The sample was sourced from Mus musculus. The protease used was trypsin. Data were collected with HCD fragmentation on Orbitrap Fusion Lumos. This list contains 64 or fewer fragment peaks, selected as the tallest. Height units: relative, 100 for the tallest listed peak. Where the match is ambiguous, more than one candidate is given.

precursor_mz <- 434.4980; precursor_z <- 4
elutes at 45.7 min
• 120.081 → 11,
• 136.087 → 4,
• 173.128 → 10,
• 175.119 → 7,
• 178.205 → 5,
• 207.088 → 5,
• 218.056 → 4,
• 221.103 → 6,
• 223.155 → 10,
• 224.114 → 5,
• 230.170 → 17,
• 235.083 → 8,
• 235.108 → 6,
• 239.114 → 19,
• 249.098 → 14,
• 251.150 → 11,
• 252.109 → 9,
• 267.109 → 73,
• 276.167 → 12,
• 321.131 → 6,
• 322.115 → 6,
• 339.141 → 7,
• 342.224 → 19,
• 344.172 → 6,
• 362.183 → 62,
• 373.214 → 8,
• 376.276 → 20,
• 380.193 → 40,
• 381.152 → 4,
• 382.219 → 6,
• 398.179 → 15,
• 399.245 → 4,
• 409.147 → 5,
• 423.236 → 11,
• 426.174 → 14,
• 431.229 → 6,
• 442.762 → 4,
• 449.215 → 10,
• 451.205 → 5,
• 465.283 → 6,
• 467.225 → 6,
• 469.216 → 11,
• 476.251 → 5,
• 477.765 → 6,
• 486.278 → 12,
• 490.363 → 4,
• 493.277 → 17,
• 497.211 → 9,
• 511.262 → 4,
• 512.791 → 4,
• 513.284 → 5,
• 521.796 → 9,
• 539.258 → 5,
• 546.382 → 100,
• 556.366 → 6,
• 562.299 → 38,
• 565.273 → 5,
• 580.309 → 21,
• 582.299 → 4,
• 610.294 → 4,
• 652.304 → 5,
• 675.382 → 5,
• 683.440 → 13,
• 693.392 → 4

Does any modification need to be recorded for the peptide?
Yes, it has a TMT 6/10/11-plex tag on K14.

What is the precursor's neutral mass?
(m/z − 1.00728) × 4 = 1733.963 Da.

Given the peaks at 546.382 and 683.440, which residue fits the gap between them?
Observed difference: 137.058. Matching residue: histidine (H). Residue mass: 137.059.

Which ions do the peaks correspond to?
376.276  y1
546.382  y3
683.440  y4
342.224  y4^2+
399.245  y5^2+
442.762  y6^2+
486.278  y7^2+
521.796  y8^2+
267.109  b2
380.193  b3
493.277  b4
580.309  b5
693.392  b6
477.765  y7-NH3^2+
512.791  y8-H2O^2+
513.284  y8-NH3^2+
249.098  b2-H2O
362.183  b3-H2O
562.299  b5-H2O
675.382  b6-H2O
239.114  a2
465.283  a4
223.155  HL-CO internal
224.114  NH-CO internal
251.150  HL internal
252.109  NH internal
321.131  SNH-H2O internal
339.141  SNH internal
426.174  SSNH internal
230.170  whole tag

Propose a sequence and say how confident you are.
1. HELLSLASSNHLGK(+229.16) (confidence 99%)